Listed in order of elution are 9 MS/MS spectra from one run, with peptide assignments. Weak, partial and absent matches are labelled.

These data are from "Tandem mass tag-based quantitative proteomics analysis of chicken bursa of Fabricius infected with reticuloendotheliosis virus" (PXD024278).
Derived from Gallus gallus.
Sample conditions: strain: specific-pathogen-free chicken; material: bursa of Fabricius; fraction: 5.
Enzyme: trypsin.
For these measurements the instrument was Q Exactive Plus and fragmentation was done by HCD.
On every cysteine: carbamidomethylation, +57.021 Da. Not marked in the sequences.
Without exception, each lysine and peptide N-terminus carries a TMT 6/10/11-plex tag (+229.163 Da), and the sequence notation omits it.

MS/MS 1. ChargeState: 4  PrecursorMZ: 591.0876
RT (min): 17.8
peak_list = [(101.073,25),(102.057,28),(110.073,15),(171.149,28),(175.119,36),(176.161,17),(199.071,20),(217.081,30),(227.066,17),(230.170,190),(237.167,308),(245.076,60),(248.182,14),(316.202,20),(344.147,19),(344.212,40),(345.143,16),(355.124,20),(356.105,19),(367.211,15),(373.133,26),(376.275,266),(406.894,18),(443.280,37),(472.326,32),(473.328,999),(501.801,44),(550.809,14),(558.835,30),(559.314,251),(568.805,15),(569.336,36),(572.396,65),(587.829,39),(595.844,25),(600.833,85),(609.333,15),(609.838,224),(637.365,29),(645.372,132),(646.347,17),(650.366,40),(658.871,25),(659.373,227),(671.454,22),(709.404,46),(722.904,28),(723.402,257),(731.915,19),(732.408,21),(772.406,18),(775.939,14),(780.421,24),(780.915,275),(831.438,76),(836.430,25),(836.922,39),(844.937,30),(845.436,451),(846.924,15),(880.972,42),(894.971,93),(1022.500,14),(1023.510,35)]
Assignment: NVSDKDTVQN(+0.98)EVVPK as its M+1 isotope
Est. probability: 0.85
Other contenders: NVSDKDTVQ(+0.98)NEVVPK as its M+1 isotope [0.05]
Measured neutral mass: 2360.321 Da (M+1 peak)
Ions assigned (top candidate): 199.07 [int. DT-H2O]; 217.08 [int. DT]; 227.07 [int. N(+0.98)E-H2O]; 230.17 [cleaved tag]; 237.17 [y2^2]; 245.08 [int. N(+0.98)E]; 344.15 [int. N(+0.98)EV]; 344.21 [b1]; 355.12 [int. QN(+0.98)E-H2O]; 373.13 [int. QN(+0.98)E]; 376.28 [y1]; 443.28 [b2]; 473.33 [y2]; 501.80 [b5^2]; 559.31 [b6^2]; 572.40 [y3]; 600.83 [b7-H2O^2]; 609.84 [b7^2]; 650.37 [b8-H2O^2]; 659.37 [b8^2]; 723.40 [b9^2]; 772.41 [b10-NH3^2]; 780.92 [b10^2]; 836.43 [b11-H2O^2]; 836.92 [b11-NH3^2]; 845.44 [b11^2]; 894.97 [b12^2]

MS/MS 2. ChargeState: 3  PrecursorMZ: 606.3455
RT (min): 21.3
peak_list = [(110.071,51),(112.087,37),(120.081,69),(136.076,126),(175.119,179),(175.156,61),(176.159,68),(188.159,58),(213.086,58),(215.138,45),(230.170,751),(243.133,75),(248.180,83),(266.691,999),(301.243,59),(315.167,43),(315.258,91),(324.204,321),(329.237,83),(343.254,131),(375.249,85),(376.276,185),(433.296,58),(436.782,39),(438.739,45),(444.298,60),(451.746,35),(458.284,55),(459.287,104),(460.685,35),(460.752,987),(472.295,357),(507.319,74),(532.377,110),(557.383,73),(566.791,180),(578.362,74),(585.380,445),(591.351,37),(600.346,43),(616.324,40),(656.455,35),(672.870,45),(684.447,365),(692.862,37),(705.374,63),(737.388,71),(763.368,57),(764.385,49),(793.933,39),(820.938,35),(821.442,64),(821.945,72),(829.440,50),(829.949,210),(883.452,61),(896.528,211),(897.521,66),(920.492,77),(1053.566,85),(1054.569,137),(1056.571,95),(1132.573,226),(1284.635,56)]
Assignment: LEIVPDGTDDKR as its M+1 isotope
Est. probability: 0.99
Protein's organism: Gallus gallus; Measured neutral mass: 1816.015 Da (M+1 peak)
Ions assigned: 112.09 [R-NH3 immonium]; 175.12 [y1]; 213.09 [int. PD]; 215.14 [int. EI-CO]; 230.17 [cleaved tag]; 243.13 [int. EI]; 266.69 [y2^2]; 315.26 [a1]; 324.20 [y3^2]; 343.25 [b1]; 444.30 [a2]; 451.75 [y6-H2O^2]; 460.75 [y6^2]; 472.30 [b2]; 532.38 [y2]; 557.38 [a3]; 566.79 [y8^2]; 585.38 [b3]; 616.32 [y9^2]; 656.46 [a4]; 672.87 [y10^2]; 684.45 [b4]; 737.39 [y11^2]; 896.53 [b6]; 920.49 [y6]; 1132.57 [y8]; 1284.64 [b10]

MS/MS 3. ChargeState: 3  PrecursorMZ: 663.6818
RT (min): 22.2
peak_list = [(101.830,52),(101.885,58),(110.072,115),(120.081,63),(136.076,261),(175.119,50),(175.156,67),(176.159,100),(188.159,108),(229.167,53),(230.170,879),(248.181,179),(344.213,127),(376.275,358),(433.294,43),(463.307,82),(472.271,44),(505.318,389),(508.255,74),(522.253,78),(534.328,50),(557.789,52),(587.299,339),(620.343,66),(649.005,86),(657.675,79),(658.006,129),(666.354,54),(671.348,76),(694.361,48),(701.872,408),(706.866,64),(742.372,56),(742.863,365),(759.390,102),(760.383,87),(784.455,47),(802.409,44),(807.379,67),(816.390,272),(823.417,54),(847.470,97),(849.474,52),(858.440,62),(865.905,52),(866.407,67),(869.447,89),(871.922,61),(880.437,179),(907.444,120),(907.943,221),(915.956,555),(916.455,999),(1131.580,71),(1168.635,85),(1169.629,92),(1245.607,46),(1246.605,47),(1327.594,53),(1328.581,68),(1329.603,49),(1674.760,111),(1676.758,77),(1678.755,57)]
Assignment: NQDATVYVGGLDEK plus a sodium ion in place of a proton (+21.982 Da), site not determined
Est. probability: 0.90
Protein's organism: Gallus gallus; Measured neutral mass: 1988.024 Da
Ions assigned: 136.08 [Y immonium]; 230.17 [cleaved tag]; 344.21 [b1]; 376.28 [y1]; 472.27 [b2]; 505.32 [y2]; 557.79 [y8-NH3^2]; 587.30 [b3]; 657.68 [precursor-H2O^3]; 658.01 [precursor-NH3^3]; 666.35 [y10^2]; 701.87 [y11^2]; 759.39 [b5]; 823.42 [y13^2]; 869.45 [y6]; 1131.58 [y8]

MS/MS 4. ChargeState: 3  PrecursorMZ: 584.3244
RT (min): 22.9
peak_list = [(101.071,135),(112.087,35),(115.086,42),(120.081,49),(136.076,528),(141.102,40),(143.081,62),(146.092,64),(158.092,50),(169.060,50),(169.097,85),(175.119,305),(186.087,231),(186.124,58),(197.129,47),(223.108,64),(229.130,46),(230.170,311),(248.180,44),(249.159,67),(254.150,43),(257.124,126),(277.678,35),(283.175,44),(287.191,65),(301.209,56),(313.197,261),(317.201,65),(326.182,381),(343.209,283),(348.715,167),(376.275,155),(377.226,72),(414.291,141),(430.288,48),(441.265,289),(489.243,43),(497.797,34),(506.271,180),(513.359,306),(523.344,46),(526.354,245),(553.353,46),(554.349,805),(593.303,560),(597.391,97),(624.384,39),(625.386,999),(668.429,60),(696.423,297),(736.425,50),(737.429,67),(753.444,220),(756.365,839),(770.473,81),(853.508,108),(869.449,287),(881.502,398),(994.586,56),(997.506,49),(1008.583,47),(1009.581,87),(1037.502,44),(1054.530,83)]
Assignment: GPGLAAGQLYSYPAR as its M+1 isotope
Est. probability: 0.99
Protein's organism: Gallus gallus; Measured neutral mass: 1749.951 Da (M+1 peak)
Ions assigned: 101.07 [Q immonium]; 112.09 [R-NH3 immonium]; 115.09 [int. AA-CO]; 136.08 [Y immonium]; 141.10 [int. PA-CO]; 143.08 [int. AA]; 158.09 [y1-NH3]; 169.10 [int. PA]; 175.12 [y1]; 186.09 [int. GQ]; 229.13 [y2-NH3]; 230.17 [cleaved tag]; 257.12 [int. AGQ]; 287.19 [b1]; 326.18 [y3-NH3]; 343.21 [y3]; 441.27 [b3]; 489.24 [y4-NH3]; 506.27 [y4]; 526.35 [a4]; 554.35 [b4]; 593.30 [y5]; 597.39 [a5]; 625.39 [b5]; 668.43 [a6]; 696.42 [b6]; 753.44 [b7]; 756.37 [y6]; 853.51 [a8]; 869.45 [y7]; 881.50 [b8]; 994.59 [b9]; 997.51 [y8]; 1037.50 [y9-NH3]; 1054.53 [y9]

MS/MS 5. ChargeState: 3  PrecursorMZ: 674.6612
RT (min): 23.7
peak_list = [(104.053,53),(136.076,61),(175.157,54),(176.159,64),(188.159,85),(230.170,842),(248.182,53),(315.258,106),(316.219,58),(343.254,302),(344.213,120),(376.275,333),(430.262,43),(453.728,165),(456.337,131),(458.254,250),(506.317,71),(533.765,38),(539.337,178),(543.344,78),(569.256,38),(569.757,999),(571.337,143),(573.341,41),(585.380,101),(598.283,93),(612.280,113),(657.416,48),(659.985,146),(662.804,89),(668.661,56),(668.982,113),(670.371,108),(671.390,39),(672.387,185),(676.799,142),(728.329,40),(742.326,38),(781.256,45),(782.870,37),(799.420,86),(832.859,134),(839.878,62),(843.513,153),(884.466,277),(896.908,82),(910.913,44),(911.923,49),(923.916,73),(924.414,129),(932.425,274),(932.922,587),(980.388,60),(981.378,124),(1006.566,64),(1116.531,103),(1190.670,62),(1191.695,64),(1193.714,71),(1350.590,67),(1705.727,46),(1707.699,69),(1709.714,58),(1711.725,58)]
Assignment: NNITPDGMEEMYK with a sodium ion in place of a proton (+21.982 Da) (unlocalised)
Est. probability: 0.90
Protein's organism: Gallus gallus; Measured neutral mass: 2020.962 Da
Ions assigned: 104.05 [M immonium]; 136.08 [Y immonium]; 230.17 [cleaved tag]; 316.22 [a1]; 344.21 [b1]; 376.28 [y1]; 430.26 [a2]; 458.25 [b2]; 539.34 [y2]; 543.34 [a3]; 571.34 [b3]; 668.66 [precursor-H2O^3]; 668.98 [precursor-NH3^3]; 670.37 [y3]; 672.39 [b4]; 782.87 [y11^2]; 799.42 [y4]; 839.88 [y12^2]; 1116.53 [y7]; 1350.59 [y9]

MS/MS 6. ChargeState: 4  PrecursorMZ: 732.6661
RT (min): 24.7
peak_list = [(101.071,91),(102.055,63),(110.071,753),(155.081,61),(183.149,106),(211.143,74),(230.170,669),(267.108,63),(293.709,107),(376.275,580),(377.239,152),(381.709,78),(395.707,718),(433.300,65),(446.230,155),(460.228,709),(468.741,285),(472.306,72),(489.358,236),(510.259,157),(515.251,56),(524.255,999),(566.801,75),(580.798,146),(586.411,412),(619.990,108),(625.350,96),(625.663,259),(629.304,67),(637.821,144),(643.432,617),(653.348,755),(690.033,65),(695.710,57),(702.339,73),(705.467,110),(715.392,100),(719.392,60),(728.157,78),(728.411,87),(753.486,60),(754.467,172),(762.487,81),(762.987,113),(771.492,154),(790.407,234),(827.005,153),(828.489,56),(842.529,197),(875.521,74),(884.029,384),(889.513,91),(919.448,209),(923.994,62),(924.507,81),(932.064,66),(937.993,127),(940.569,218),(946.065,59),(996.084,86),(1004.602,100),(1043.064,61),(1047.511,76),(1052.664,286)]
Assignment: FFEHEQLNENKPLAQGPLK as its M+1 isotope
Est. probability: 0.99
Protein's organism: Gallus gallus; Measured neutral mass: 2926.635 Da (M+1 peak)
Ions assigned: 101.07 [Q immonium]; 102.06 [E immonium]; 110.07 [H immonium]; 155.08 [int. GP]; 183.15 [int. PL-CO]; 211.14 [int. PL]; 230.17 [cleaved tag]; 267.11 [int. EH]; 293.71 [y3^2]; 376.28 [y1]; 377.24 [b1]; 395.71 [b4^2]; 460.23 [b5^2]; 472.31 [int. NK]; 489.36 [y2]; 515.25 [b6-H2O^2]; 524.26 [b6^2]; 580.80 [b7^2]; 586.41 [y3]; 625.35 [a3]; 625.66 [b11^3]; 629.30 [b8-NH3^2]; 637.82 [b8^2]; 643.43 [y4]; 653.35 [b3]; 695.71 [b13^3]; 702.34 [b9^2]; 705.47 [y9^2]; 715.39 [int. NENK]; 719.39 [b14^3]; 728.16 [precursor-NH3^4]; 728.41 [precursor-NH3^4 M+1]; 754.47 [y5-NH3]; 762.49 [y10^2]; 762.99 [y10^2 M+1]; 771.49 [y5]; 790.41 [b4]; 827.01 [y11^2]; 842.53 [y6]; 875.52 [y12-NH3^2]; 884.03 [y12^2]; 919.45 [b5]; 932.06 [y13-NH3^2]; 937.99 [b11^2]; 940.57 [y13^2]; 996.08 [y14-NH3^2]; 1004.60 [y14^2]; 1043.06 [b13^2]; 1047.51 [b6]; 1052.66 [y8]

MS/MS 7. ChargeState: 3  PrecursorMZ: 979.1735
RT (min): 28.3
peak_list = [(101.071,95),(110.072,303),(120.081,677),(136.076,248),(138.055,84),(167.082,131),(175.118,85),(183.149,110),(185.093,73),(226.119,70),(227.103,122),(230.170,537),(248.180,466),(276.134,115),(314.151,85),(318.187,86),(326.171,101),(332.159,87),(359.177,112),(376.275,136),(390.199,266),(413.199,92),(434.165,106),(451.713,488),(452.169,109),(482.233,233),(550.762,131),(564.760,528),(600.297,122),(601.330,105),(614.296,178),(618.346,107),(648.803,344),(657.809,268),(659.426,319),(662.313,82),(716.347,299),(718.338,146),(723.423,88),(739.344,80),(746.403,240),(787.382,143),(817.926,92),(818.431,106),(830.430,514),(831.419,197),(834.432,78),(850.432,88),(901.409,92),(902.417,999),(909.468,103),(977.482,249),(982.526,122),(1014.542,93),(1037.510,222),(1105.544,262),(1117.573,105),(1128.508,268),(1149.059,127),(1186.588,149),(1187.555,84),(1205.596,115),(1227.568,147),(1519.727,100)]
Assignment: YPQQYQPAPLPVHYELLADGYSR as its M+1 isotope
Est. probability: 0.80
Measured neutral mass: 2934.499 Da (M+1 peak)
Ions assigned: 101.07 [Q immonium]; 110.07 [H immonium]; 136.08 [Y immonium]; 175.12 [y1]; 230.17 [cleaved tag]; 482.23 [y4]; 601.33 [b3-NH3]; 618.35 [b3]; 662.31 [y11^2]; 746.40 [b4]; 909.47 [b5]; 1037.51 [b6]; 1117.57 [b7-NH3]; 1186.59 [y10]; 1205.60 [b8]; 1519.73 [y13]

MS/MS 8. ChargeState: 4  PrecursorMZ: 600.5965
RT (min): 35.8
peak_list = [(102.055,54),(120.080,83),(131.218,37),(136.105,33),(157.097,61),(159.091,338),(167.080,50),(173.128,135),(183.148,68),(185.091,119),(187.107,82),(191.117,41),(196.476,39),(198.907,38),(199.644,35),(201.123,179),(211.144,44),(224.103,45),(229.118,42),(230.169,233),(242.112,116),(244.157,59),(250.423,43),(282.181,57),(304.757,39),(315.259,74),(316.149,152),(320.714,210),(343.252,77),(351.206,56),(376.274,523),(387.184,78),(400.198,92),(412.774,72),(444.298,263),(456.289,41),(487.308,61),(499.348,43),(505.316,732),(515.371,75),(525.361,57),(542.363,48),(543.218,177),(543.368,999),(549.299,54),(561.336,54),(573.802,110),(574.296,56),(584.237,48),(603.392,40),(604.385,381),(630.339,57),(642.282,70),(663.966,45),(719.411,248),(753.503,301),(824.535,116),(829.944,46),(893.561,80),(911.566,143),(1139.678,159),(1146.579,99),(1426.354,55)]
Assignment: ITVPIASIDIPSGWDVEK as its M+1 isotope
Est. probability: 0.99
Protein's organism: Gallus gallus; Measured neutral mass: 2398.357 Da (M+1 peak)
Ions assigned: 102.06 [E immonium]; 157.10 [int. PS-CO]; 159.09 [W immonium]; 167.08 [int. PS-H2O]; 173.13 [int. TV-CO]; 183.15 [int. PI-CO]; 185.09 [int. PS]; 201.12 [int. TV]; 211.14 [int. PI]; 224.10 [int. PSG-H2O]; 229.12 [int. ID]; 230.17 [cleaved tag]; 242.11 [int. PSG]; 244.16 [y2-H2O^2]; 282.18 [int. PIA]; 315.26 [a1]; 316.15 [int. SID]; 343.25 [b1]; 351.21 [y4-H2O^2]; 376.27 [y1]; 387.18 [int. ASID]; 444.30 [b2]; 487.31 [y2-H2O]; 505.32 [y2]; 515.37 [a3]; 525.36 [b3-H2O]; 543.22 [int. PSGWD]; 543.37 [b3]; 573.80 [y8^2]; 604.39 [y3]; 630.34 [y9^2]; 642.28 [int. PSGWDV]; 719.41 [y4]; 753.50 [b5]; 824.54 [b6]; 893.56 [b7-H2O]; 911.57 [b7]; 1139.68 [b9]; 1146.58 [y8]

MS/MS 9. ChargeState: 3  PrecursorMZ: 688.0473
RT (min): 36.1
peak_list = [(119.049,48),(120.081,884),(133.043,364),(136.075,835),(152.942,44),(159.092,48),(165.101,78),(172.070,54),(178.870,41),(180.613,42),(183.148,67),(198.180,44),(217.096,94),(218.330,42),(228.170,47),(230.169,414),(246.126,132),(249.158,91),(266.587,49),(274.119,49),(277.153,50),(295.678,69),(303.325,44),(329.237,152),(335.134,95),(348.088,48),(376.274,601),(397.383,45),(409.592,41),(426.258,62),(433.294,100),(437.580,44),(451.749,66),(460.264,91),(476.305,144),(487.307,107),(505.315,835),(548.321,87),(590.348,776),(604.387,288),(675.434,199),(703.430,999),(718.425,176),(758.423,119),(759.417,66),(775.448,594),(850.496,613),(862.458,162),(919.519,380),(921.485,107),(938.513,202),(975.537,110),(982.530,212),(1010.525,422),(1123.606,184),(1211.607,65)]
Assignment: VFNIFCLYGNVEK as its M+1 isotope
Est. probability: 0.99
Protein's organism: Gallus gallus; Measured neutral mass: 2061.120 Da (M+1 peak)
Ions assigned: 120.08 [F immonium]; 133.04 [C(cam) immonium]; 136.08 [Y immonium]; 172.07 [int. GN]; 230.17 [cleaved tag]; 246.13 [int. CL-CO]; 249.16 [int. LY-CO]; 274.12 [int. CL]; 277.15 [int. LY]; 329.24 [b1]; 335.13 [int. YGN]; 376.27 [y1]; 476.31 [b2]; 487.31 [y2-H2O]; 505.32 [y2]; 590.35 [b3]; 604.39 [y3]; 675.43 [a4]; 703.43 [b4]; 718.43 [y4]; 758.42 [y5-NH3]; 775.45 [y5]; 850.50 [b5]; 921.49 [y6-NH3]; 938.51 [y6]; 982.53 [a6]; 1010.53 [b6]; 1123.61 [b7]